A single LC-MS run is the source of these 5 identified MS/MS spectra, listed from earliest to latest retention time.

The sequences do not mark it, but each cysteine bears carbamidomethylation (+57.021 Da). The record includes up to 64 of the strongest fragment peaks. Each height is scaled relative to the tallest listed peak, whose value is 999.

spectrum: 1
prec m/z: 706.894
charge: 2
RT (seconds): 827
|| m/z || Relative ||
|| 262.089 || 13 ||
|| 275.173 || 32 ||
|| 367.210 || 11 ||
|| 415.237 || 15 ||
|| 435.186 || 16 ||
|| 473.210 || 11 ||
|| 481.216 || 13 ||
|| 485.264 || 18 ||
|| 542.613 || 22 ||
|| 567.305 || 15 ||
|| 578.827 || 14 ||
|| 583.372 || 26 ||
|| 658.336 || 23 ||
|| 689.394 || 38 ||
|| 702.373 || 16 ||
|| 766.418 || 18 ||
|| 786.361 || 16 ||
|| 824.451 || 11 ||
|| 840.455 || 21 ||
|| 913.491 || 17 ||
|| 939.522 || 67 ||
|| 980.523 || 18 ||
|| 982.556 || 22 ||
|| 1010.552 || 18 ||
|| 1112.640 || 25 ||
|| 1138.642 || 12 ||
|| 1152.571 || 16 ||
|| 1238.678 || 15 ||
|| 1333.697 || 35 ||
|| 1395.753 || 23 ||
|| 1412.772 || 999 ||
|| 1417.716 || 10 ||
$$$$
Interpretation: LRLQAEEVAQQK, strong, 90%
Share of listed intensity explained: 72% | Bonds covered: 5 of 11 | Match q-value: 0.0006
Ions assigned: 275.173 -> y2, 702.373 -> y6, 840.455 -> b7, 939.522 -> b8, 1010.552 -> b9, 1138.642 -> b10, 1412.772 -> precursor

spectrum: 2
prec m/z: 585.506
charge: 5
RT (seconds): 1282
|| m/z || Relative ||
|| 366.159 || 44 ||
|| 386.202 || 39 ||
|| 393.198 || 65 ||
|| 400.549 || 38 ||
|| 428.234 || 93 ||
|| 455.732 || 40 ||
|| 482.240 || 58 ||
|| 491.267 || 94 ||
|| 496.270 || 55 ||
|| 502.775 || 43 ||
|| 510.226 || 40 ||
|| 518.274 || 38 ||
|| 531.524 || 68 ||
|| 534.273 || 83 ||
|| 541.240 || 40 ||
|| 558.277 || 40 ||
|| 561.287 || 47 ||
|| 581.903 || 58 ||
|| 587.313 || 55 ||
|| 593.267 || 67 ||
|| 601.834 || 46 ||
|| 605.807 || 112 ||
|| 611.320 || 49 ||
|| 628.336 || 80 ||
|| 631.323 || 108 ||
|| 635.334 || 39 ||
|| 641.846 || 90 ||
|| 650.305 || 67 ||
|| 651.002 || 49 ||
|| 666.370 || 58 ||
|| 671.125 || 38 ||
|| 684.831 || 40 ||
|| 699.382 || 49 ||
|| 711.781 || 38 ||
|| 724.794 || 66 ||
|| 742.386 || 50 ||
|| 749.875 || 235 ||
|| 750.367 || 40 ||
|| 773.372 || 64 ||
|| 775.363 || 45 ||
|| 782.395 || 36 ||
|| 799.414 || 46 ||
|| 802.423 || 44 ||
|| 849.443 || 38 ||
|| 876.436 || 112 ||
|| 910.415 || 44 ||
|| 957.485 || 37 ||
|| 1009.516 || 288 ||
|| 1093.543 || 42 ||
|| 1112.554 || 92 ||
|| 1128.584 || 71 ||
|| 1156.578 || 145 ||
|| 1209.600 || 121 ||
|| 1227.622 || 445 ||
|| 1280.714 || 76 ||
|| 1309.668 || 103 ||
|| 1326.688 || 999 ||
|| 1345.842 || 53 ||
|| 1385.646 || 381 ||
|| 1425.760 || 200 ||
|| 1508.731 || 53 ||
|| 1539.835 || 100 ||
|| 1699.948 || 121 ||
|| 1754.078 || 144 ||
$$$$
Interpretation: QDRSKGTVHFAVVITDGHVTGSPCGGIK, strong, 90%
Share of listed intensity explained: 59% | Bonds covered: 11 of 27 | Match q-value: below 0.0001
Ions assigned: 534.273 -> y5, 631.323 -> y6, 775.363 -> y8, 876.436 -> y9, 1112.554 -> y11, 1385.646 -> y14, 749.875 -> y15++, 799.414 -> y16++, 1009.516 -> b9, 1156.578 -> b10, 386.202 -> b10+++, 1227.622 -> b11, 1326.688 -> b12, 1425.760 -> b13, 957.485 -> y10-H2O, 1209.600 -> b11-H2O, 605.807 -> b11-NH3++, 1309.668 -> b12-NH3, 1128.584 -> a10, 581.903 -> precursor-H2O^5

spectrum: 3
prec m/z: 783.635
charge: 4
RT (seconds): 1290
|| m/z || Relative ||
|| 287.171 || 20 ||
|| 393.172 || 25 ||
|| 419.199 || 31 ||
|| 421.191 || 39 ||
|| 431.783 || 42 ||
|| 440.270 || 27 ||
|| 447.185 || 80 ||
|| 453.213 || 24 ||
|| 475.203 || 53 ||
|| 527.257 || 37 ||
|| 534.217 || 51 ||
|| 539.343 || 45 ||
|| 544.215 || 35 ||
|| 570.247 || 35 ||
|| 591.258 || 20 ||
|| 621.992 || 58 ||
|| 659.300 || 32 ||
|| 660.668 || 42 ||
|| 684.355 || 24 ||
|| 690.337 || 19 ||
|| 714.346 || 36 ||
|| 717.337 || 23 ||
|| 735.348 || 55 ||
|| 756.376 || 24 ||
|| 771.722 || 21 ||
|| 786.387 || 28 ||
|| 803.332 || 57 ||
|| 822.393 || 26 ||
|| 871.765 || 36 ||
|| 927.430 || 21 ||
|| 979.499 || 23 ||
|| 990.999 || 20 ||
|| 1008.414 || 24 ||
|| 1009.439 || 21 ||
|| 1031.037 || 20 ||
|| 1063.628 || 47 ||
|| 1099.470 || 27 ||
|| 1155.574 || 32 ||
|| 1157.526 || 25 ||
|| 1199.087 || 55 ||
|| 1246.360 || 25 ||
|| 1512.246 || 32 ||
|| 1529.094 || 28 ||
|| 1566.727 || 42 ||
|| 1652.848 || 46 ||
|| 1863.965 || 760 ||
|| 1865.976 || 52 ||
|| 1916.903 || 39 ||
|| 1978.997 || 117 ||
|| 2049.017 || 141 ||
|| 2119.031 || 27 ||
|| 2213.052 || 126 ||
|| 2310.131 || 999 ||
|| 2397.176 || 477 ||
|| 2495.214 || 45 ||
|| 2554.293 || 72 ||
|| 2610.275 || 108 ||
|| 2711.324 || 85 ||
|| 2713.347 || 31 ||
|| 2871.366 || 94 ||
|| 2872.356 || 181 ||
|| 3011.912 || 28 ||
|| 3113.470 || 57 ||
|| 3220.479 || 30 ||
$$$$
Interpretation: FLCTGGVSPYADPNTCRGDSGGPLIVHKR, strong, 90%
Share of listed intensity explained: 70% | Bonds covered: 13 of 28 | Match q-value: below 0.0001
Ions assigned: 440.270 -> y3, 539.343 -> y4, 431.783 -> y7++, 1063.628 -> y10, 1652.848 -> y15, 1863.965 -> y17, 621.992 -> y17+++, 1978.997 -> y18, 2213.052 -> y20, 2310.131 -> y21, 1155.574 -> y21++, 2397.176 -> y22, 1199.087 -> y22++, 2610.275 -> y25, 2711.324 -> y26, 2871.366 -> y27, 421.191 -> b3, 735.348 -> b7, 822.393 -> b8, 717.337 -> b7-H2O, 447.185 -> internal PYAD, 2872.356 -> y27 M+1

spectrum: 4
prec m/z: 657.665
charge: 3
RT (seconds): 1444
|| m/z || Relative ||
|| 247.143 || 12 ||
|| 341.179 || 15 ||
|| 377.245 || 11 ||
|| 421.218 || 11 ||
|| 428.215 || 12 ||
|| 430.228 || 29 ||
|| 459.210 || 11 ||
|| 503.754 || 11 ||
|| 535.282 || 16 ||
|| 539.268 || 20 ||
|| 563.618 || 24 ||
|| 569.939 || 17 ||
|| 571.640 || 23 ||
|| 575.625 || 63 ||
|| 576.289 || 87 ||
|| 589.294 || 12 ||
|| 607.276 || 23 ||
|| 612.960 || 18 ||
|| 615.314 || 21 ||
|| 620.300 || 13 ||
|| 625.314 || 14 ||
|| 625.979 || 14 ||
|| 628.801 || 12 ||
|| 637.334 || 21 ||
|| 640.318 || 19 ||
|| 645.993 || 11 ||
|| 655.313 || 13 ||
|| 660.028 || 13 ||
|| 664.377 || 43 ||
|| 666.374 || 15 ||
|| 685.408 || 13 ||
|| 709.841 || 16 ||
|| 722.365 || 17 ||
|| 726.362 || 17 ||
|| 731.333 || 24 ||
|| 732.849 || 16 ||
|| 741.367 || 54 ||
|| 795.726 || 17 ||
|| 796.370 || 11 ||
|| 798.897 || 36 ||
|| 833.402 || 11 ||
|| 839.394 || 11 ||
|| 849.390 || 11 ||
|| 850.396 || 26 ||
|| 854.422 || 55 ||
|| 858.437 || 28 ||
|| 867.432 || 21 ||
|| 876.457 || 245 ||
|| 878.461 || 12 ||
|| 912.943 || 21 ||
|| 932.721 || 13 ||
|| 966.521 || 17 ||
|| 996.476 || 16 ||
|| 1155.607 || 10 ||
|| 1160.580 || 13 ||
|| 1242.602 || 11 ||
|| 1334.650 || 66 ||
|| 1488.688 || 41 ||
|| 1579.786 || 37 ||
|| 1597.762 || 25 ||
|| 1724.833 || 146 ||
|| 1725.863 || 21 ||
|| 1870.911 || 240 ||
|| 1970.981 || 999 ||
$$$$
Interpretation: VFKDFSELEPDKFQNK, strong, 90%
Share of listed intensity explained: 62% | Bonds covered: 6 of 15 | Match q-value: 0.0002
Ions assigned: 664.377 -> y5, 876.457 -> y7, 1334.650 -> y11, 741.367 -> y12++, 1724.833 -> y14, 575.625 -> y14+++, 247.143 -> b2, 637.334 -> b5, 912.943 -> b15++, 615.314 -> y10-H2O++, 732.849 -> y12-NH3++, 854.422 -> y14-NH3++, 539.268 -> b9-H2O++, 709.841 -> b12-NH3++, 1970.981 -> precursor, 341.179 -> internal PDK, 459.210 -> internal SELE

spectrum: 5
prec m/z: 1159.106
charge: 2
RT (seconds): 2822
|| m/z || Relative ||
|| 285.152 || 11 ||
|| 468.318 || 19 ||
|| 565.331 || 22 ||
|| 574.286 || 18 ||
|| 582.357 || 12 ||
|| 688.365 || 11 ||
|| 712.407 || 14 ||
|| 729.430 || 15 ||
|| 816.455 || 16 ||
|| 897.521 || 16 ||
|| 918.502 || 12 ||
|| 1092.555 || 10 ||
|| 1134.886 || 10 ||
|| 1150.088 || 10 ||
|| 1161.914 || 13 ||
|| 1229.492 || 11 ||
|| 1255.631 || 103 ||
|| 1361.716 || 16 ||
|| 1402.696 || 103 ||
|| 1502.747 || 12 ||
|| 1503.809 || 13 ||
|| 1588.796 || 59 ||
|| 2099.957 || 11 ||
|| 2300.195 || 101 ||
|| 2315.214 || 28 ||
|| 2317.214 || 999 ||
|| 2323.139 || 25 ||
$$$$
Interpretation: LGLALNFSVFYYEILNSPEK, strong, 90%
Share of listed intensity explained: 84% | Bonds covered: 8 of 19 | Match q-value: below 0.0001
Ions assigned: 574.286 -> y5, 1092.555 -> y9, 1255.631 -> y10, 1402.696 -> y11, 1588.796 -> y13, 468.318 -> b5, 582.357 -> b6, 729.430 -> b7, 816.455 -> b8, 565.331 -> b6-NH3, 712.407 -> b7-NH3, 897.521 -> b9-H2O, 1150.088 -> precursor-H2O++, 2317.214 -> precursor

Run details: Sample organism: Homo sapiens. The digestion used trypsin. The spectra were recorded on maXis.